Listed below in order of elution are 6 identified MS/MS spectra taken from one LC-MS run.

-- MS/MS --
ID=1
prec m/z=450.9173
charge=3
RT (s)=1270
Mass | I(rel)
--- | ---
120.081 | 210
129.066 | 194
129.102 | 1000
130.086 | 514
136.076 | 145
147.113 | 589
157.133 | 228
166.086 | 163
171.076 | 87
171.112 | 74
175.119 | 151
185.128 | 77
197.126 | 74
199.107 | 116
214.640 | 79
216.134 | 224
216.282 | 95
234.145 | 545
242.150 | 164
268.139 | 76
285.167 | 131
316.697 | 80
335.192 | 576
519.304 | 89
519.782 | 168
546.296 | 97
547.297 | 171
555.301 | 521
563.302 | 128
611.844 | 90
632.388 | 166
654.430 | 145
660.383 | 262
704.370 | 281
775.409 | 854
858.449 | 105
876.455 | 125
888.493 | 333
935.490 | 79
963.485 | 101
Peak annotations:
ion	m/z
y1-H2O	129.10
y1	147.11
y3	335.19
y2	234.15
y10(2+)	555.30
y1-NH3	130.09
AI-CO internal	157.13
y2-H2O	216.13
b2	129.07
y9(2+)	519.78
b3	242.15
imm Y	136.08
AGR internal	285.17
y5	563.30
y10-H2O(2+)	546.30
y11(2+)	611.84
AI internal	185.13
Proposed peptide: GAIAGRYVLDTSK
Conf.: confident
Other possibilities: none
Elemental formula: C59H99N17O19
Residues the ladder does not order: G1-A2, G5-V8, L9-D10

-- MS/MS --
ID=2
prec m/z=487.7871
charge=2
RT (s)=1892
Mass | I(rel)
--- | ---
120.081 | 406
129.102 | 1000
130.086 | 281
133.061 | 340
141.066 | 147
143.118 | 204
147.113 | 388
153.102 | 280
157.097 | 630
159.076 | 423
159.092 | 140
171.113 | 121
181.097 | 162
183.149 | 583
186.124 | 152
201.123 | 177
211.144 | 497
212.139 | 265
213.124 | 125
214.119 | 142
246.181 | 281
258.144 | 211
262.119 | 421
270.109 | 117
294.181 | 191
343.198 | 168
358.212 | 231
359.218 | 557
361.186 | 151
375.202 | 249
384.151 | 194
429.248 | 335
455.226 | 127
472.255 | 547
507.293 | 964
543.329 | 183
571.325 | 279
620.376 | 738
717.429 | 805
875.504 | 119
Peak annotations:
ion	m/z
a2	129.10
y4	507.29
y6	717.43
y5	620.38
b2	157.10
PL-CO internal	183.15
y6(2+)	359.22
PLFN internal	472.26
PL internal	211.14
GT internal	159.08
FN internal	262.12
imm F	120.08
y1	147.11
y8-H2O(2+)	429.25
y2	246.18
y1-NH3	130.09
PLFNV internal	571.33
LFN internal	375.20
PLF internal	358.21
b3	258.14
y3-NH3	343.20
NV-CO internal	186.12
FNV internal	361.19
GT-H2O internal	141.07
NV internal	214.12
y8	875.50
Proposed peptide: VGTPLFNVK
Conf.: confident
Other possibilities: none
Elemental formula: C46H75N11O12
Residues the ladder does not order: F6-N7

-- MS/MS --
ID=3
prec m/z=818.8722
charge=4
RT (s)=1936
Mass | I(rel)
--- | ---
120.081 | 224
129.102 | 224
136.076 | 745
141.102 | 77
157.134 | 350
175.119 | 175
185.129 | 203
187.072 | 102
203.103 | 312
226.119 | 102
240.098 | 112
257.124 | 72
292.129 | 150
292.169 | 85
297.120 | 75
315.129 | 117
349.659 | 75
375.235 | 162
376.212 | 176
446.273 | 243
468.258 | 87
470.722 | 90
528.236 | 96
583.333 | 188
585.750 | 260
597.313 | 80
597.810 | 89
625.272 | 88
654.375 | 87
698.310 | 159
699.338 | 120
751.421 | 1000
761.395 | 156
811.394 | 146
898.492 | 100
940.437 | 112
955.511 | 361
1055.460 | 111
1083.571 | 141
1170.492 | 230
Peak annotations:
ion	m/z
y7	751.42
imm Y	136.08
y9	955.51
a2	157.13
y4	446.27
imm F	120.08
b2	185.13
y5	583.33
y7(2+)	376.21
y1	175.12
y3	375.24
PADREE internal	698.31
y10	1083.57
GEQ internal	315.13
AD internal	187.07
y8	898.49
y11-NH3(2+)	597.81
y6	654.38
y5(2+)	292.17
y11-H2O(2+)	597.31
GEQ-H2O internal	297.12
QQ internal	257.12
Proposed peptide: IAPADREELEDDYENDGEQQGFPAHASIR
Conf.: fairly confident
Other possibilities: none
Elemental formula: C138H206N40O53
Residues the ladder does not order: I1-A2, P3-Q19, S27-I28

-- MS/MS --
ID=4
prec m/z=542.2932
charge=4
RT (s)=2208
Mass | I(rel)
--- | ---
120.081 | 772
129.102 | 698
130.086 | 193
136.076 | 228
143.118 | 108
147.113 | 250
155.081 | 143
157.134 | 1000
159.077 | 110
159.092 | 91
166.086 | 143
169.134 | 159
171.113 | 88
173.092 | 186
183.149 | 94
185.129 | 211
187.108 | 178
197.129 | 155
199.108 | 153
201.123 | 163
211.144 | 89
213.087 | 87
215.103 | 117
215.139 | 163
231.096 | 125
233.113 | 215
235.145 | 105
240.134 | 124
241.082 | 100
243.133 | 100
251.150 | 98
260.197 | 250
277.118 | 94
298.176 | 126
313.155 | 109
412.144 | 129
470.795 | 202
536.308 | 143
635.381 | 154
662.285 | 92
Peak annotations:
ion	m/z
a2	157.13
imm F	120.08
y1-H2O	129.10
y2	260.20
y1	147.11
b2	185.13
y1-NH3	130.09
y5	635.38
y4	536.31
y7(3+)	298.18
Proposed peptide: AIEANDIHPVVDEKVFELK
Conf.: fairly confident
Other possibilities: none
Elemental formula: C98H156N24O31
Residues the ladder does not order: A1-I2, E3-D12, E13-K14, F16-E17

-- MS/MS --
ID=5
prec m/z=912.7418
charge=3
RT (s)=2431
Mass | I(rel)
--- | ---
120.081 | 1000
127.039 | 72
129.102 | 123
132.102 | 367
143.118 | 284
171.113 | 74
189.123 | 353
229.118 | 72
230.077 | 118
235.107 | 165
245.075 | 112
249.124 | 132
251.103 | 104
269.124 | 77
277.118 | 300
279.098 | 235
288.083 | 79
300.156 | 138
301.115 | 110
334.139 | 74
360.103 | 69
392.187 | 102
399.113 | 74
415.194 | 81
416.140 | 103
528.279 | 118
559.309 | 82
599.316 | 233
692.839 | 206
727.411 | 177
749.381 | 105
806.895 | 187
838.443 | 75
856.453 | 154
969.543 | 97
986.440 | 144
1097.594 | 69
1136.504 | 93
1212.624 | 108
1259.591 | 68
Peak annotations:
ion	m/z
imm F	120.08
y1	132.10
y2	189.12
FE internal	277.12
b5	599.32
b12(2+)	692.84
b14(2+)	806.90
b6	727.41
b7	856.45
b17(2+)	986.44
y3-H2O	300.16
FE-CO internal	249.12
GGD internal	230.08
b4	528.28
DE internal	245.08
QDG internal	301.12
b10	1212.62
b13(2+)	749.38
QDGD internal	416.14
b8	969.54
b21(2+)	1136.50
b3	415.19
DGD internal	288.08
b2-NH3	269.12
b7-H2O	838.44
y2-H2O	171.11
FEG internal	334.14
DI internal	229.12
b9	1097.59
DED internal	360.10
Proposed peptide: ERELAKEIQDGDIDEDDAGGDFEGL
Conf.: confident
Other possibilities: none
Elemental formula: C113H174N30O49
Residues the ladder does not order: E1-E3, G11-D12, E15-D17, A18-D21, F22-E23

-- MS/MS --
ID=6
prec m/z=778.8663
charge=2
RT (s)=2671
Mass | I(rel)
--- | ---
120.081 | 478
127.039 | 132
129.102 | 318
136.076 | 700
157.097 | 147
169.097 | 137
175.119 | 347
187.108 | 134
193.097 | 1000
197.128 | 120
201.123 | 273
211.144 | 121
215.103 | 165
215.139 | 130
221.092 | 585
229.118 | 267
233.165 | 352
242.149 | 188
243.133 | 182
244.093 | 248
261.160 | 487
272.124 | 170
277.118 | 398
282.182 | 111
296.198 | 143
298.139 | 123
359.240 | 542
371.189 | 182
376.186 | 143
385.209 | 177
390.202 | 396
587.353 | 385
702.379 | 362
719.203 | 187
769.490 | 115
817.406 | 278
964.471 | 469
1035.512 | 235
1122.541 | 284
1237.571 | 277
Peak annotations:
ion	m/z
a2	193.10
imm Y	136.08
b2	221.09
y3	359.24
imm F	120.08
y8	964.47
y5	587.35
y6	702.38
y1	175.12
y10	1122.54
y7	817.41
y11	1237.57
DL-CO internal	201.12
DL internal	229.12
y9	1035.51
VD internal	215.10
VD-CO internal	187.11
Proposed peptide: GYVDSAFDDLDAIR
Conf.: confident
Other possibilities: none
Elemental formula: C68H101N17O25
Residues the ladder does not order: G1-Y2, L10-D11, A12-I13

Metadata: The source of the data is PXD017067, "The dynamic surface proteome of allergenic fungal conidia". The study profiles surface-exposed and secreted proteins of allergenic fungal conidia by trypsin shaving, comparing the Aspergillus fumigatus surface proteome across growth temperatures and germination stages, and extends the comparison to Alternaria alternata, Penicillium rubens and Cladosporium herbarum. Conditions of this sample: organism: Alternaria alternata; material: resting conidia. The proteins had been digested by trypsin. Spectra from Q Exactive.